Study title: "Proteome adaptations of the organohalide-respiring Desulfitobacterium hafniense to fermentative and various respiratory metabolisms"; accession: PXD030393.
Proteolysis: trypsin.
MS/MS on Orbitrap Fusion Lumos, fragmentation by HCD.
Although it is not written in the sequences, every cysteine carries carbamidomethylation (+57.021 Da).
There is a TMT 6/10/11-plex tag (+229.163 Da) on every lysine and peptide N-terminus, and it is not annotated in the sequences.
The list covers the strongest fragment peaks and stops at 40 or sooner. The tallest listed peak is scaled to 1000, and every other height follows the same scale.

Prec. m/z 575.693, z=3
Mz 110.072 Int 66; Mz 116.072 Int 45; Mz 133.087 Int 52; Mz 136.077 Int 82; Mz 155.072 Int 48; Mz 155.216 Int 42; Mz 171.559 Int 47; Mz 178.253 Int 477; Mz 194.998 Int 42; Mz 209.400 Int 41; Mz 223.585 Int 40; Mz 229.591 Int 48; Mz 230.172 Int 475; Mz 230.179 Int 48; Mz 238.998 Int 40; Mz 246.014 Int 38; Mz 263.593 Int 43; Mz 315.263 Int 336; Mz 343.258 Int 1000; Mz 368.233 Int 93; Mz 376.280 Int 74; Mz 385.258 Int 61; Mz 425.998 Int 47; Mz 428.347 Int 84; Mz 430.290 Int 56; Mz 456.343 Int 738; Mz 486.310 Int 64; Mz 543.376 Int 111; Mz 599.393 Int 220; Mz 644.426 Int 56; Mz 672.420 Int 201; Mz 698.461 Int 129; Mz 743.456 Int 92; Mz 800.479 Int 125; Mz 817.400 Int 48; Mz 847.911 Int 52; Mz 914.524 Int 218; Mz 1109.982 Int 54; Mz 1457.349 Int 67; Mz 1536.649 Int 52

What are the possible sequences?
SLLEAGNLVLTPLR 98%

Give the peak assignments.
y3 = 385.26; y4 = 486.31; y5 = 599.39; y6 = 698.46; b2 = 430.29; b3 = 543.38; b4 = 672.42; b5 = 743.46; b6 = 800.48; b7 = 914.52; y3-NH3 = 368.23; a4 = 644.43; whole tag = 230.17

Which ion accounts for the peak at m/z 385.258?
The signal at m/z 385.258 is annotated y3: the last 3 residues (PLR), charge 1+.